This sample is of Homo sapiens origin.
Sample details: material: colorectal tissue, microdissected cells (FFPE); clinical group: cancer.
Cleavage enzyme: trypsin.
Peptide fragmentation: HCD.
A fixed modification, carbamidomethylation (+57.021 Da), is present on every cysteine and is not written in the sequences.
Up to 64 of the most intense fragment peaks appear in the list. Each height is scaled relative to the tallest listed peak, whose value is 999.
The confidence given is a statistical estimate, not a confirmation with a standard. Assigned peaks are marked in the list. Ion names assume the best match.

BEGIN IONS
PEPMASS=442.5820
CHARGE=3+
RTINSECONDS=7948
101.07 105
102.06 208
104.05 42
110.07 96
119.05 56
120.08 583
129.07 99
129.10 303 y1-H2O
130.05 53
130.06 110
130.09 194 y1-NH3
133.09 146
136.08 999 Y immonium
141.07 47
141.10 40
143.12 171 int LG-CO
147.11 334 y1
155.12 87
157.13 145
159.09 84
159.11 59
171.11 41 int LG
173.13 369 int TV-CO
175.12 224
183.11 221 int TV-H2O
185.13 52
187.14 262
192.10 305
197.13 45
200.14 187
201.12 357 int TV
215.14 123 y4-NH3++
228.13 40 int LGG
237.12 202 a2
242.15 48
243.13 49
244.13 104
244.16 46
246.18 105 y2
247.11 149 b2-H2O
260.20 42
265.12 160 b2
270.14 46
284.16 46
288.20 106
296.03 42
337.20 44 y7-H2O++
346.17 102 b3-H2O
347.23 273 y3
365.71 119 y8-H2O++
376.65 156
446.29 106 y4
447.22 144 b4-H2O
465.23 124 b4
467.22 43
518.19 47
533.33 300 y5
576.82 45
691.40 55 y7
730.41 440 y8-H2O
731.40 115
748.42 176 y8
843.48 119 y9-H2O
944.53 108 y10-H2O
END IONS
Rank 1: YTVTLGGTSVTVK (very strong)
Modifications: none
Precursor error: +0.3 ppm
Intensity explained: 60%
Cleavages seen: 9 of 12
Organism: Homo sapiens
Order not shown by the fragments: Y1-T2, V3-T4, G7-T8